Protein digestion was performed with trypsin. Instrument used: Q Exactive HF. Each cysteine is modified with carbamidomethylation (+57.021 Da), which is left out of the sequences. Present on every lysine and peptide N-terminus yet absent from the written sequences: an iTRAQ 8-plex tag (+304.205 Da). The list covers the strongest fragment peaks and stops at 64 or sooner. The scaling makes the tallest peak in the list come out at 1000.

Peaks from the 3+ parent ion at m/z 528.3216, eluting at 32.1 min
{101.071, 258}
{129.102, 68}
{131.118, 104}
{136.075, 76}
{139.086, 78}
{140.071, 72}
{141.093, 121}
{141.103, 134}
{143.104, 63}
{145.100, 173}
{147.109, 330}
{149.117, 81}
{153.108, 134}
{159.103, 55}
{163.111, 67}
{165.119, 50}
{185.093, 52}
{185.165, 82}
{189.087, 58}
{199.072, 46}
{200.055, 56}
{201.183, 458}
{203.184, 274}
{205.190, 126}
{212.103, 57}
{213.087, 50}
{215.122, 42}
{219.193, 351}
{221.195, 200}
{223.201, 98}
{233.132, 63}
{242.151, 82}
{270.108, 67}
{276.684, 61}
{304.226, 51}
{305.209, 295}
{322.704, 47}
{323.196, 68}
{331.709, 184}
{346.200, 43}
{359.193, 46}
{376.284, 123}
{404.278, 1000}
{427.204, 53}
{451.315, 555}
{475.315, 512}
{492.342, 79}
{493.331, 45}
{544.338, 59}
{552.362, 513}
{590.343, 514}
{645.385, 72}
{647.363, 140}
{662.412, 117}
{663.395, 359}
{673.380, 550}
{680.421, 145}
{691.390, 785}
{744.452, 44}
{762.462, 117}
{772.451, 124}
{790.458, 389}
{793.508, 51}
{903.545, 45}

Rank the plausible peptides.
#1 VAN(+0.98)TVIQTK, firm

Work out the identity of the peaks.
451.315 (y1) | 552.362 (y2) | 276.684 (y2^2) | 680.421 (y3) | 793.508 (y4) | 404.278 (b1) | 475.315 (b2) | 590.343 (b3) | 691.390 (b4) | 790.458 (b5) | 903.545 (b6) | 662.412 (y3-H2O) | 663.395 (y3-NH3) | 331.709 (y3-H2O^2) | 673.380 (b4-H2O) | 772.451 (b5-H2O) | 376.284 (a1) | 762.462 (a5) | 242.151 (IQ internal) | 101.071 (imm(Q)) | 305.209 (whole tag)